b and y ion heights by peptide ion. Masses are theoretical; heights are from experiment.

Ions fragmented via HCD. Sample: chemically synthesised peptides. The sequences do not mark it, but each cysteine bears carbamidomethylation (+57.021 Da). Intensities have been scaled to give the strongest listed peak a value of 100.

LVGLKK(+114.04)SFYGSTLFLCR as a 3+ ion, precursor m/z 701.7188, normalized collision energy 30
175.119 10 y1
213.160 34 b2
270.181 16 b3
335.150 11 y2
354.697 3 y5++
383.265 3 b4
448.234 26 y3
477.247 3 y8++
558.779 2 y9++
575.835 3 b9++
595.302 79 y4
604.345 3 b10++
698.385 4 b12++
708.386 50 y5
796.898 4 y12++
809.434 39 y6
840.530 4 b7
860.946 19 y13++
896.466 32 y7
917.488 15 y14++
945.998 68 y15++
953.487 100 y8
987.599 10 b8
995.533 28 y16++
1116.551 32 y9
1150.662 4 b9
1207.683 3 b10
1263.619 8 y10
1350.651 12 y11
1592.789 4 y12

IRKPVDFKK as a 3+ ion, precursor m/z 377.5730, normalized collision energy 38
147.113 42 y1
199.647 4 b3++
211.642 4 y3++
248.174 11 b4++
270.192 35 b2
275.208 30 y2
398.287 100 b3
422.276 16 y3
537.303 13 y4
594.409 11 b5
636.372 4 y5
709.436 49 b6
733.424 3 y6
856.504 3 b7

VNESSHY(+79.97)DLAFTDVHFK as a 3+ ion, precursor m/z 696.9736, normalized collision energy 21
147.113 11 y1
214.119 15 b2
373.695 13 y6++
431.240 10 y3
447.229 72 y7++
482.748 38 y8++
506.674 17 b8++
563.216 67 b9++
598.735 81 b10++
672.269 34 b11++
746.383 100 y6
780.306 11 b13++
830.364 14 y13++
873.880 21 y14++
893.452 98 y7
938.401 54 y15++
964.489 36 y8
995.423 14 y16++
1012.341 16 b8
1125.425 14 b9
1196.462 70 b10

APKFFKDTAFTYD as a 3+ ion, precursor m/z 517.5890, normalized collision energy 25
134.045 81 y1
169.097 5 b2
297.108 39 y2
297.192 7 b3
398.156 3 y3
444.261 5 b4
468.253 3 b8++
503.771 9 b9++
577.306 29 b10++
591.329 12 b5
627.830 100 b11++
691.835 2 y11++
709.361 30 b12++
719.424 2 b6
935.499 2 b8
1006.536 3 b9
1153.604 2 b10
1254.652 1 b11

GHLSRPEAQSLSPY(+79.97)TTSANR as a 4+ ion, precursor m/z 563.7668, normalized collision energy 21
195.088 1 b2
274.643 1 y5++
325.167 2 y6++
360.199 3 y3
421.886 2 b12+++
447.231 9 y4
488.752 3 b9++
495.208 100 y8++
532.268 9 b10++
538.724 16 y9++
548.279 7 y5
568.930 3 b15+++
588.810 16 b11++
632.326 70 b12++
649.326 6 y6
802.367 4 b14++
989.409 4 y8

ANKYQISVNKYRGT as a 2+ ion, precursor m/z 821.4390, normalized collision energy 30
186.087 9 b2
314.182 21 b3
333.188 9 y3
477.246 53 b4
496.251 21 y4
605.304 21 b5
624.346 9 y5
664.852 15 y11++
718.388 21 b6
728.899 32 y12++
733.399 6 b12++
738.389 26 y6
785.920 15 y13++
805.420 6 b7
837.458 18 y7
904.489 3 b8
924.490 100 y8
1037.574 56 y9
1165.632 74 y10
1328.696 59 y11
1456.791 6 y12

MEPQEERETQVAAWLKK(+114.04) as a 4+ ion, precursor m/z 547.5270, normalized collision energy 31
261.090 100 b2
261.156 29 y1
344.711 13 y4++
380.229 3 y5++
389.251 47 y2
415.748 3 y6++
502.335 51 y3
565.743 11 b9++
629.772 33 b10++
643.006 100 y15+++
679.306 17 b11++
686.020 2 y16+++
688.414 52 y4
714.825 6 b12++
759.451 63 y5
786.928 7 y12++
830.488 42 y6
851.450 27 y13++
915.479 15 y14++
929.557 9 y7
1130.478 3 b9
1258.537 3 b10

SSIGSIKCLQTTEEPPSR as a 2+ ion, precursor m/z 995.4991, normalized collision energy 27
175.119 6 y1
345.177 6 b4
456.257 100 y4
585.299 12 y5
714.342 7 y6
723.356 16 y12++
779.898 9 y13++
815.389 6 y7
816.401 6 b15++
823.414 6 y14++
851.925 13 y15++
908.467 16 y16++
916.437 19 y8
946.503 9 b9
1044.496 17 y9
1074.561 7 b10
1157.580 15 y10
1317.610 46 y11
1445.705 30 y12
1534.742 34 b14

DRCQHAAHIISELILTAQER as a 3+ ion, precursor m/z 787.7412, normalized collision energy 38
175.119 76 y1
304.162 5 y2
349.145 23 b5++
384.664 31 b6++
420.182 23 b7++
432.220 4 y3
488.712 100 b8++
503.257 9 y4
545.254 25 b9++
601.796 13 b10++
604.305 19 y5
645.312 6 b11++
693.404 4 y12++
697.283 8 b5
709.833 13 b12++
717.389 33 y6
766.375 4 b13++
768.321 21 b6
830.473 25 y7
839.358 78 b7
943.557 20 y8
976.417 12 b8
1072.600 12 y9
1159.632 36 y10
1272.716 25 y11
1385.800 5 y12

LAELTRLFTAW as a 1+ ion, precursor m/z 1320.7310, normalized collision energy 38
185.128 55 b2
205.097 10 y1
276.134 6 y2
314.171 100 b3
427.255 19 b4
528.303 10 b5
684.404 27 b6
793.436 5 y6
797.488 3 b7
894.483 3 y7
944.556 2 b8
1007.567 10 y8
1045.604 3 b9
1116.641 5 b10

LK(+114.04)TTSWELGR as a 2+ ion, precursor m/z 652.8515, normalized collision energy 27
175.119 2 y1
232.140 7 y2
345.224 6 y3
356.229 19 b2
457.277 9 b3
474.267 6 y4
558.325 2 b4
596.309 23 y9++
645.357 2 b5
660.346 9 y5
747.378 12 y6
831.436 2 b6
848.426 24 y7
949.474 100 y8
960.479 3 b7
1073.563 2 b8
1191.612 3 y9

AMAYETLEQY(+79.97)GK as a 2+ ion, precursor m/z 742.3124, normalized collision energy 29
147.113 22 y1
203.085 84 b2
204.134 7 y2
274.122 63 b3
437.185 7 b4
447.164 30 y3
575.223 20 y4
641.274 5 y10++
704.265 31 y5
706.794 6 y11++
817.349 46 y6
918.397 100 y7
1047.439 56 y8
1210.503 68 y9
1281.540 68 y10

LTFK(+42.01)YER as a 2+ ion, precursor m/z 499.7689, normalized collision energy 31
175.119 15 y1
215.139 18 b2
304.162 6 y2
319.169 6 y4++
392.703 28 y5++
443.227 6 y6++
467.225 51 y3
637.330 57 y4
784.399 100 y5
885.446 46 y6

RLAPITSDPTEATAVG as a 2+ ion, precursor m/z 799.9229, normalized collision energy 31
175.108 16 y2
246.145 3 y3
270.192 4 b2
341.230 30 b3
347.193 2 y4
427.740 5 b8++
438.282 2 b4
476.267 15 b9++
526.790 16 b10++
551.366 27 b5
591.312 36 b11++
626.830 39 b12++
652.414 19 b6
677.354 28 b13++
712.873 8 b14++
739.446 15 b7
745.373 1 y8
762.407 4 b15++
854.473 100 b8
951.526 3 b9
1052.573 28 b10
1181.616 18 b11
1252.653 14 b12
1353.701 6 b13
1424.738 13 b14